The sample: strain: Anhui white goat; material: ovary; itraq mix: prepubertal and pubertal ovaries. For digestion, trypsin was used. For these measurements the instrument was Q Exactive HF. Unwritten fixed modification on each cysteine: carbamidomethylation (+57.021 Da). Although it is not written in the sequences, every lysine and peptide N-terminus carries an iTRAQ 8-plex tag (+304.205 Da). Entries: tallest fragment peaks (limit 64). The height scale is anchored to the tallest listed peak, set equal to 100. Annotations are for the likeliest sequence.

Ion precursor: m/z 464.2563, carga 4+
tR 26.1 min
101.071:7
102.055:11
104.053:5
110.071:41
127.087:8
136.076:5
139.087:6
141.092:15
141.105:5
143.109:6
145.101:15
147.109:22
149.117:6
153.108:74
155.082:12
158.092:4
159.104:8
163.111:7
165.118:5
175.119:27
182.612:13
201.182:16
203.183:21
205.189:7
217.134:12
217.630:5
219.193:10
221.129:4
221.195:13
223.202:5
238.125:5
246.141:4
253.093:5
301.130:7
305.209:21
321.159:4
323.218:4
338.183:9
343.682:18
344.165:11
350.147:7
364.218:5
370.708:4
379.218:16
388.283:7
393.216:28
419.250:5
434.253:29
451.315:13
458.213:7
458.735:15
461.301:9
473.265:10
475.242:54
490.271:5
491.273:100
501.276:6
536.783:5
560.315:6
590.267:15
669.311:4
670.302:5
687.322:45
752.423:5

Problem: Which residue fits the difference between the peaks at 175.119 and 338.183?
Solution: The difference is 163.064, which corresponds to tyrosine (Y), residue mass 163.063.

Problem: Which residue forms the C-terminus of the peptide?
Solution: Arginine, symbol R.

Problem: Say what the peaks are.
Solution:
| m/z | ion |
|---|---|
| 175.12 | y1 |
| 338.18 | y2 |
| 475.24 | y3 |
| 238.13 | y3++ |
| 590.27 | y4 |
| 687.32 | y5 |
| 344.17 | y5++ |
| 560.32 | y6++ |
| 434.25 | b1 |
| 491.27 | b2 |
| 158.09 | y1-NH3 |
| 321.16 | y2-NH3 |
| 458.21 | y3-NH3 |
| 669.31 | y5-H2O |
| 670.30 | y5-NH3 |
| 473.27 | b2-H2O |
| 127.09 | int(GP-CO) |
| 155.08 | int(GP) |
| 253.09 | int(DH) |
| 301.13 | int(HY) |
| 350.15 | int(PDH) |
| 102.06 | E immonium |
| 110.07 | H immonium |
| 136.08 | Y immonium |

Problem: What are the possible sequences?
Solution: EGPFKPDHYR
Posterior probability: 99%